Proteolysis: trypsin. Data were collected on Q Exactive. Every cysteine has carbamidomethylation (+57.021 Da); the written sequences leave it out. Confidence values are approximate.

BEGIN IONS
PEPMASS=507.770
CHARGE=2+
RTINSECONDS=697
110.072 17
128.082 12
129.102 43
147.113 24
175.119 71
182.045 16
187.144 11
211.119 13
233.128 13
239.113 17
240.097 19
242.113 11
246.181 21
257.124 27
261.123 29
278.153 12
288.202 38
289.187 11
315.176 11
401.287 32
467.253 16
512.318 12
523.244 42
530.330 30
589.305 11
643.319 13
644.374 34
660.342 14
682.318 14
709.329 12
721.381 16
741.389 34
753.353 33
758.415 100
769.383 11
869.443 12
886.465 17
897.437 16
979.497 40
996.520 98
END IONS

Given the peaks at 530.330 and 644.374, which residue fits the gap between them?
gap=114.044; residue=asparagine (N); residue mass=114.043

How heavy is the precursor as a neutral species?
It comes to 1013.525 Da, via (m/z − 1.00728) × 2.

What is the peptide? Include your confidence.
QQNNELLR, probability 99%

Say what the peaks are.
ion	m/z
y_1	175.119
b_2-H2O	239.113
b_2-NH3	240.097
b_2	257.124
y_2	288.202
y_3	401.287
y_4-H2O	512.318
y_4	530.330
y_5	644.374
b_6-H2O	709.329
y_6-NH3	741.389
y_6	758.415
y_7-NH3	869.443

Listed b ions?
b2.

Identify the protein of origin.
Alpha-actinin, sarcomeric (LOC725782, A0A7M7MQ39), residues 654 to 661.